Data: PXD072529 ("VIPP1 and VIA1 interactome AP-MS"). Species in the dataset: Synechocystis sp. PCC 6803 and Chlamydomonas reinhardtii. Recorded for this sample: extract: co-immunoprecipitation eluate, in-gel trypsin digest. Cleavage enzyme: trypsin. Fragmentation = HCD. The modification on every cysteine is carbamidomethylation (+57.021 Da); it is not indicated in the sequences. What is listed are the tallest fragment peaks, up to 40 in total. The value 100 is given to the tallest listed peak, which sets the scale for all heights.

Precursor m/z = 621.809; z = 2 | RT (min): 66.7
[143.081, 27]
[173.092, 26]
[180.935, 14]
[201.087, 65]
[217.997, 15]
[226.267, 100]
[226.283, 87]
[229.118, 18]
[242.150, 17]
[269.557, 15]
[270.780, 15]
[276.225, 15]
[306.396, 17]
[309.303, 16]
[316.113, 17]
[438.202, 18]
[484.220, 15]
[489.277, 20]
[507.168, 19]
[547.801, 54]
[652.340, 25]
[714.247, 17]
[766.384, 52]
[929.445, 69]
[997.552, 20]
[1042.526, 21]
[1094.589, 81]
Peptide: AELYNYINSR [near certain]
Theoretical neutral mass: 1241.6041 Da; Intensity explained: 32%; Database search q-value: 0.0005; Species: Chlamydomonas reinhardtii; Stretches of unproven order: A1-E2, I7-R10
Interpreted peaks:
[143.081, 27] <unassigned>
[173.092, 26] <a2>
[180.935, 14] <unassigned>
[201.087, 65] <b2>
[217.997, 15] <unassigned>
[226.267, 100] <unassigned>
[226.283, 87] <unassigned>
[229.118, 18] <unassigned>
[242.150, 17] <unassigned>
[269.557, 15] <unassigned>
[270.780, 15] <unassigned>
[276.225, 15] <unassigned>
[306.396, 17] <unassigned>
[309.303, 16] <unassigned>
[316.113, 17] <unassigned>
[438.202, 18] <unassigned>
[484.220, 15] <unassigned>
[489.277, 20] <y4>
[507.168, 19] <unassigned>
[547.801, 54] <unassigned>
[652.340, 25] <y5>
[714.247, 17] <unassigned>
[766.384, 52] <y6>
[929.445, 69] <y7>
[997.552, 20] <unassigned>
[1042.526, 21] <y8>
[1094.589, 81] <unassigned>